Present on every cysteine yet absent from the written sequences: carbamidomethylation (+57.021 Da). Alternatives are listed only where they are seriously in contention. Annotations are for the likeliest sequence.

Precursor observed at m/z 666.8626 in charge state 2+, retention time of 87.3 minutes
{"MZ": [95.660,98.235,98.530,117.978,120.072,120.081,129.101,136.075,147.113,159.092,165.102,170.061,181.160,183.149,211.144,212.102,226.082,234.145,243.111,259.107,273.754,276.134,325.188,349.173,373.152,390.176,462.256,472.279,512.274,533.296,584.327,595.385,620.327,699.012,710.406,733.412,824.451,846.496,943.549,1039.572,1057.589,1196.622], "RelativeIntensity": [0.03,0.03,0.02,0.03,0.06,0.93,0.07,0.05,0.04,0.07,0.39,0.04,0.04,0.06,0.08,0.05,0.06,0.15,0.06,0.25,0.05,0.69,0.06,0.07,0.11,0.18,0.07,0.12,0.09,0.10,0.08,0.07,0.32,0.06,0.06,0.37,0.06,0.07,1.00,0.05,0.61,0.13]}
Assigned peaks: 120.081 is Imm-F, 129.101 is y1-H2O, 147.113 is y1, 183.149 is internal-PI-CO, 211.144 is internal-PI, 212.102 is internal-NP, 234.145 is y2, 243.111 is internal-QN, 259.107 is b2-NH3, 276.134 is b2, 325.188 is internal-NPI, 349.173 is y3, 373.152 is b3-NH3, 390.176 is b3, 462.256 is y4, 472.279 is y9^2, 533.296 is y5, 584.327 is y11-H2O^2, 595.385 is internal-PILSAL, 620.327 is y6, 733.412 is y7, 846.496 is y8, 943.549 is y9, 1039.572 is y10-H2O, 1057.589 is y10
Top candidate: FQNPILSALDSK [99%]
PTMs: none
Calculated monoisotopic mass: 1331.7085 Da
Mass error: +1.6 ppm
Explained intensity: 82%
Backbone bonds with an ion: 10 of 11
Protein's organism: Pisum sativum
Measured neutral mass: 1331.711 Da

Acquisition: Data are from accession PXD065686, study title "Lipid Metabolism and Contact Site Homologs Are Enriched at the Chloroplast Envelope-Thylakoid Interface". The sample is from Lathyrus oleraceus. The sample: material: chloroplast membrane fraction; extract: sucrose gradient membrane fraction, in-gel tryptic digest. Digested with trypsin. Analysis was carried out on Orbitrap Eclipse.